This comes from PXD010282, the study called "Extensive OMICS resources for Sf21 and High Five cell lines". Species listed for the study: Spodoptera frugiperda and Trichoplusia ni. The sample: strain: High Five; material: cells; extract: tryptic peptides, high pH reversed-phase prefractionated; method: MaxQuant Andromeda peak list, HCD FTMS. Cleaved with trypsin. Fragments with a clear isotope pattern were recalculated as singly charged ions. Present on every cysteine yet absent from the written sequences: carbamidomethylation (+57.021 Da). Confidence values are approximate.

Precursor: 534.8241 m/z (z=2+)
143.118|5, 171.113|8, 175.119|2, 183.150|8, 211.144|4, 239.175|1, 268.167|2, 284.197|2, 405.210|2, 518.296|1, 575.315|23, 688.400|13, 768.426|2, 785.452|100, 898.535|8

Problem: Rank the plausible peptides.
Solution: GLLPLGLTER (0.99)

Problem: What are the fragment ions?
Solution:
a2 143.118
b2 171.113
y1 175.119
internal LP-CO 183.150
internal LP 211.144
internal PLG 268.167
b3 284.197
y3 405.210
y4 518.296
y5 575.315
y6 688.400
y7-NH3 768.426
y7 785.452
y8 898.535

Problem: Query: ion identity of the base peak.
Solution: The peak at m/z 785.452 is y7: the last 7 residues (PLGLTER), charge 1+.

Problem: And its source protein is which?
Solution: Uncharacterized protein LOC113497858 (LOC113497858, A0A7E5VZ84, Trichoplusia ni), residues 364 to 373.

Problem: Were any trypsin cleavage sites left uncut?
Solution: The peptide contains none.

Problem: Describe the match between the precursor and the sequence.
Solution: The theoretical value, m/z 534.8242, yields a relative error of -0.2 ppm.